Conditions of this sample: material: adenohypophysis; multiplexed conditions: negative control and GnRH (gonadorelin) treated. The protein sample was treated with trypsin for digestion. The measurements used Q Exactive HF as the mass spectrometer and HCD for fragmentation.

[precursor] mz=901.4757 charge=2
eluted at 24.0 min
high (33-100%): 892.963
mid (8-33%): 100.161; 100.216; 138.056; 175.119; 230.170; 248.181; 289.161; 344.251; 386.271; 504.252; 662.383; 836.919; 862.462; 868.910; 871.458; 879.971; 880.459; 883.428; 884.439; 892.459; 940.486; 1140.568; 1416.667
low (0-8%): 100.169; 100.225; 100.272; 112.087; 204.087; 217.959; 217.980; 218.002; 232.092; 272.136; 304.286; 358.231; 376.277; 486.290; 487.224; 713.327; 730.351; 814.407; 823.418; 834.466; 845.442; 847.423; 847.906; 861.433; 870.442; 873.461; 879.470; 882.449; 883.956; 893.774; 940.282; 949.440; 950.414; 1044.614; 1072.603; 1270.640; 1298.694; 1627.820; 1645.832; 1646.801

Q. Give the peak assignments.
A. 112.087 imm R-17 | 175.119 y1 | 230.170 whole tag | 272.136 y2-17 | 289.161 y2 | 386.271 b1 | 487.224 y4-17 | 504.252 y4 | 662.383 b3 | 713.327 y6-17 | 730.351 y6 | 814.407 b12^2 | 834.466 a5 | 845.442 b5-17 | 862.462 b5 | 892.459 p-18^2 | 892.963 p-17^2 | 940.486 y8 | 1072.603 b7 | 1140.568 y10 | 1298.694 b9 | 1416.667 y12 | 1627.820 b12

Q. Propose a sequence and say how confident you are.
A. (tmt)-RFEAEPLPENTNR
Confidence: secure

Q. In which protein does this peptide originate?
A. Phosphatidylinositol 4-kinase type 2-alpha (Pi4k2a, Q99M64), residues 275 to 287.